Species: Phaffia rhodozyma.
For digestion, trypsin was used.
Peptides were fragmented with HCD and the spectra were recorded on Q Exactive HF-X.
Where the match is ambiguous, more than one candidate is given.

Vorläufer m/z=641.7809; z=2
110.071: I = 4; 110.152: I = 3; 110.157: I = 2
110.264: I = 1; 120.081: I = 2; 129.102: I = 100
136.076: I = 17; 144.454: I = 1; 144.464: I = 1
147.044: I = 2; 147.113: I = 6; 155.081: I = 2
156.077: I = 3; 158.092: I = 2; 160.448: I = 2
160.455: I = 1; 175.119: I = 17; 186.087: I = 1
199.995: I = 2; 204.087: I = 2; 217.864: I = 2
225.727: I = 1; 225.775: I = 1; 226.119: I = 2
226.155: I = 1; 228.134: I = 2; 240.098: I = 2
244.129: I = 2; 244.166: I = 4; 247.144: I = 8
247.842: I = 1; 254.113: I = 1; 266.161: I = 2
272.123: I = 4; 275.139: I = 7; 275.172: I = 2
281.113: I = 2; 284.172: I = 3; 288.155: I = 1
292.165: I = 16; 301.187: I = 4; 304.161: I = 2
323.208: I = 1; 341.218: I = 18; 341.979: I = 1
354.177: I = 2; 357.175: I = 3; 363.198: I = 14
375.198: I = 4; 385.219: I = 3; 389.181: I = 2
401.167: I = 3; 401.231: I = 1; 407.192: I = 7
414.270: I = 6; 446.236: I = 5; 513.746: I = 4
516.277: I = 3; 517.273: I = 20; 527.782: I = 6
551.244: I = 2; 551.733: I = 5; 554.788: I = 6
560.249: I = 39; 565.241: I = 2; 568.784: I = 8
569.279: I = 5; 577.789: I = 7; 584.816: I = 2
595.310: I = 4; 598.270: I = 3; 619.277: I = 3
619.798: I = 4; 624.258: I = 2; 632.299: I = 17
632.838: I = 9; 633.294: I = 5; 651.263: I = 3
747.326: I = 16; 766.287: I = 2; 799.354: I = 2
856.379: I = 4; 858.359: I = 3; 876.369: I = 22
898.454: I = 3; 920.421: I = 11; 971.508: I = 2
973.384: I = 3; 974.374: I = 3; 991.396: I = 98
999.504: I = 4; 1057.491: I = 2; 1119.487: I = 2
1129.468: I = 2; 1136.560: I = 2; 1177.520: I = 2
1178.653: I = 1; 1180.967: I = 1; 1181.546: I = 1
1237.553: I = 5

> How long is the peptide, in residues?
It contains 11 residues.

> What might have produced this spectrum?
YKDEDDAAAER 99%

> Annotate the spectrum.
y9: 991.396
y10++: 560.249
y8: 876.369
y5: 517.273
y1: 175.119
y6: 632.299
immonium Y: 136.076
b2: 292.165
y7: 747.326
b3: 407.192
b2-NH3: 275.139
y4: 446.236
y10-NH3++: 551.733
y3: 375.198
internal AAE: 272.123
y9-H2O: 973.384
b5: 651.263
y9-NH3: 974.374
y8-H2O: 858.359
internal KD: 244.129
y10-H2O++: 551.244
y10: 1119.487
y2: 304.161
b6: 766.287
y1-NH3: 158.092
b3-H2O: 389.181
internal AAE-H2O: 254.113

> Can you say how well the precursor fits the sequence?
Against the calculated m/z of 641.7809, the error is -0.1 ppm.

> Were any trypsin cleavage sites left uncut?
1 found, after K2.

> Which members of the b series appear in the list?
b2, b3, b5 and b6.

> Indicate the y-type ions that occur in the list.
y1, y2, y3, y4, y5, y6, y7, y8, y9 and y10.